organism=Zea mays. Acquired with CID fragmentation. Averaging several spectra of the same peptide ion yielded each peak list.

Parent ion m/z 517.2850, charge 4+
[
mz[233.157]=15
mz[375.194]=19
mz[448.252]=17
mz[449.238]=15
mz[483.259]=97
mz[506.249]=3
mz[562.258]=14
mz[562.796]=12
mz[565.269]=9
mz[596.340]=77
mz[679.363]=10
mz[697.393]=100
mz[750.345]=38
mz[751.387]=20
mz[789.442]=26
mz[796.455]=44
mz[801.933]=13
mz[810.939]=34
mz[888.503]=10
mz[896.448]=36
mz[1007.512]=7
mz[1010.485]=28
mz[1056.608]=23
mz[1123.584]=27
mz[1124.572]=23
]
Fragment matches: {"a2+": 233.157, "b3+": 375.194, "y4+": 483.259, "y5+": 596.340, "y6-H2O+": 679.363, "y6+": 697.393, "y7+": 796.455, "y14-H2O++": 801.933, "y14++": 810.939, "b9+": 1010.485, "y9+": 1056.608, "b10+": 1123.584, "b10+ 13C": 1124.572}
Top candidate: FINAALNHELFVTIAQHK (90%)
Chemical formula: C96H148N26O25 | Backbone bonds with an ion: 8 of 17 | Stretches of unproven order: F1-N3, A5-E9, A15-K18